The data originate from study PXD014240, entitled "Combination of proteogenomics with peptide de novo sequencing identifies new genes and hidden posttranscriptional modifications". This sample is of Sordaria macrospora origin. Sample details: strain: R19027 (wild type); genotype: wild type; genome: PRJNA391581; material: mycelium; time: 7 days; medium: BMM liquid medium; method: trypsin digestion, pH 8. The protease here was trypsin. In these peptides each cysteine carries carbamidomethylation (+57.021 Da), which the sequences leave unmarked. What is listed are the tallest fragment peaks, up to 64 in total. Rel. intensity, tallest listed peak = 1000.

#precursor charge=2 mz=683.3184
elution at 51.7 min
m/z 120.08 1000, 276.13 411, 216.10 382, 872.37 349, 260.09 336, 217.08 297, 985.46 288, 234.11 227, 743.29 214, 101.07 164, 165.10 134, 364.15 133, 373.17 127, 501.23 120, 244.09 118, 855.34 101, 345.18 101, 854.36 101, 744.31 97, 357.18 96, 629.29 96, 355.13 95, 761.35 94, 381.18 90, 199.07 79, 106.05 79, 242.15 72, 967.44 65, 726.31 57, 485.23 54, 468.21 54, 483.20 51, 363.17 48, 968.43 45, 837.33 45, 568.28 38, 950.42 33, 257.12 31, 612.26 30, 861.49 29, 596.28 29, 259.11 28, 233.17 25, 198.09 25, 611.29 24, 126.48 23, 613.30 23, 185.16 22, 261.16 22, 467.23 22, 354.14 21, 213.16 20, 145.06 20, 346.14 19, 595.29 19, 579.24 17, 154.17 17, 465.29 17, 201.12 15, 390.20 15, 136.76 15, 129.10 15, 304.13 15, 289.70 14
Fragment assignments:
106.05: y1 +S
234.11: y2 +Q
381.18: y3 +F
145.06: b2 +SG
260.09: b3 +D
373.17: b4 +L
501.23: b5 +Q
629.29: b6 +Q
744.31: b7 +D
872.37: b8 +Q
985.46: b9 +I
216.10: y2-H2O
217.08: y2-NH3
363.17: y3-H2O
364.15: y3-NH3
612.26: b6-NH3
726.31: b7-H2O
854.36: b8-H2O
855.34: b8-NH3
967.44: b9-H2O
968.43: b9-NH3
345.18: a4
233.17: int(IF-CO)
242.15: int(LQ)
244.09: int(QD)
257.12: int(QQ)
261.16: int(IF)
276.13: int(FQ)
357.18: int(DLQ)
485.23: int(DLQQ)
101.07: immonium Q
120.08: immonium F
Interpretation: SGDLQQDQIFQS, 0.99
Mods: none | Molecular formula: C57H88N16O23 | Calculated monoisotopic mass: 1364.6208 Da | Bonds covered: 10 of 11 | From protein: t-SNARE coiled-coil homology domain-containing protein (SMACR_07823, A0A8S8ZLB6) | Position in protein: 208-219 | Protein's organism: Sordaria macrospora | Measured neutral mass: 1364.622 Da | Cleavage: one end was not made by the enzyme | Order not fixed by the main ion series: S1-G2